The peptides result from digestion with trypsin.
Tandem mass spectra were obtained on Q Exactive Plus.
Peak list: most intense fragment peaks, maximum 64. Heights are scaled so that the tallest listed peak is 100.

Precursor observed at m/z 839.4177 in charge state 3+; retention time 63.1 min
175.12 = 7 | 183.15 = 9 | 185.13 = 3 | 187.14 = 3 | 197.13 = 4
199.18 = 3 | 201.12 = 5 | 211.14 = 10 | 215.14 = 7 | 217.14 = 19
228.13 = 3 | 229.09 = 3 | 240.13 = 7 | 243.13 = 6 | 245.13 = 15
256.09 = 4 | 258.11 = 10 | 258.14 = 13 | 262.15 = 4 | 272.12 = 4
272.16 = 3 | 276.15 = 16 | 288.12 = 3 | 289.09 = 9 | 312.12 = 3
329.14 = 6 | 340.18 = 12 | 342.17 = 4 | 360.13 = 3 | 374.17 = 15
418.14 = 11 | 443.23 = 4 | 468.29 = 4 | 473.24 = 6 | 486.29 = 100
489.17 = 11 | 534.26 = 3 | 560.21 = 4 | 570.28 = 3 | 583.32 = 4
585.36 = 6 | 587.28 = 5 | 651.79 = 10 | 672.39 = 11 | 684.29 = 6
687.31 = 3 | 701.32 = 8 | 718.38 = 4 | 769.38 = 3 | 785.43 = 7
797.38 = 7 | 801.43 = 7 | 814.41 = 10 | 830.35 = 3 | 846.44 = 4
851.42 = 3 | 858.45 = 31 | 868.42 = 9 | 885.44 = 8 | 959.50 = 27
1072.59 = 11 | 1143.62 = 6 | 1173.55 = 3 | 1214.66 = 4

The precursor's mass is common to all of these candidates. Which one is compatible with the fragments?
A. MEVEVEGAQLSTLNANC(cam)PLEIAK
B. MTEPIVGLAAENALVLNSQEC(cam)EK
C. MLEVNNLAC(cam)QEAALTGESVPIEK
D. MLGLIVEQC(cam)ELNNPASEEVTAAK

C; MLEVNNLAC(cam)QEAALTGESVPIEK.

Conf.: very high, 99%
Peaks accounted for: 183.15 internal-PI-28; 185.13 internal-LA; 187.14 internal-LT-28; 197.13 internal-VP; 211.14 internal-PI; 215.14 internal-LT; 217.14 a2; 228.13 internal-NL; 229.09 internal-NN; 243.13 internal-LE; 245.13 b2; 258.11 internal-QE; 258.14 y2-18; 272.12 internal-EAA; 272.16 internal-LTG; 276.15 y2; 288.12 internal-TGE; 289.09 internal-C(cam)Q; 329.14 internal-QEA; 340.18 internal-PIE; 360.13 internal-AC(cam)Q; 374.17 b3; 418.14 internal-C(cam)QE; 473.24 b4; 486.29 y4; 489.17 internal-AC(cam)QE; 585.36 y5; 587.28 b5; 672.39 y6; 684.29 b6-17; 701.32 b6; 797.38 b7-17; 801.43 y7; 814.41 b7; 858.45 y8; 868.42 b8-17; 885.44 b8; 959.50 y9; 1072.59 y10; 1143.62 y11; 1173.55 b10; 1214.66 y12